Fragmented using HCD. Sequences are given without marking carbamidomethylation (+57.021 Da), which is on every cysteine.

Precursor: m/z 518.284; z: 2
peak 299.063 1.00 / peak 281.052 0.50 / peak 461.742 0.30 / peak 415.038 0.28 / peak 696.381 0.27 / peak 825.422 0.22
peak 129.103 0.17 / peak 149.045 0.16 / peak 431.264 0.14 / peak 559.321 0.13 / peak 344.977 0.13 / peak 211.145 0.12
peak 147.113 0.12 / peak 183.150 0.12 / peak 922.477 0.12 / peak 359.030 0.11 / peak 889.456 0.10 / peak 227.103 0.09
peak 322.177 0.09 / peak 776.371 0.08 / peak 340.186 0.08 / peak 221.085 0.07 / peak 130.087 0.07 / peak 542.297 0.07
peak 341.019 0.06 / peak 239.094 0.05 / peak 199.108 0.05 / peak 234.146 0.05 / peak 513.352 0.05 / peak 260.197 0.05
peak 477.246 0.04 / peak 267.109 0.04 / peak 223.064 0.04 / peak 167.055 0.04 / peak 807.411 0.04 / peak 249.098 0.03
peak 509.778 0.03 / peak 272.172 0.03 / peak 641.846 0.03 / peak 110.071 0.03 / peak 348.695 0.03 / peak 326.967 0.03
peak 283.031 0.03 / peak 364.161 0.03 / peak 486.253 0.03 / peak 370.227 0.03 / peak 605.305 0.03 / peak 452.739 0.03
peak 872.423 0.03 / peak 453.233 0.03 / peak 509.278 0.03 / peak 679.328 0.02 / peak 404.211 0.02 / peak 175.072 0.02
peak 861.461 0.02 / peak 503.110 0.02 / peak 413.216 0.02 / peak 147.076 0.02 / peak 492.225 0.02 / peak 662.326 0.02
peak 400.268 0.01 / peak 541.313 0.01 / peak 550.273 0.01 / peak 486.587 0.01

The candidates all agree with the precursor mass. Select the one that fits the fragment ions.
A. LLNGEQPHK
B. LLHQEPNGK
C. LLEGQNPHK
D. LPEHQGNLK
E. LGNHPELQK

D
Number of matched b and y ions: 5 for A, 4 for B, 4 for C, 17 for D and 4 for E.

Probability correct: 99%
Fragment assignments: 461.742 (y8^2); 696.381 (y6); 825.422 (y7); 129.103 (y1-18); 431.264 (y4); 559.321 (y5); 211.145 (b2); 147.113 (y1); 183.150 (a2); 922.477 (y8); 889.456 (b8); 227.103 (int PE); 322.177 (b3-18); 776.371 (b7); 340.186 (b3); 130.087 (y1-17); 542.297 (y5-17); 199.108 (int PE-28); 260.197 (y2); 477.246 (b4); 267.109 (int EH); 807.411 (y7-18); 249.098 (int EH-18); 509.778 (p-18^2 iso1); 110.071 (H immonium); 348.695 (y6^2); 364.161 (int PEH); 605.305 (b5); 452.739 (y8-18^2); 872.423 (b8-17); 453.233 (y8-17^2); 509.278 (p-18^2); 404.211 (y7-18^2); 861.461 (a8); 413.216 (y7^2); 492.225 (int PEHQ); 662.326 (b6)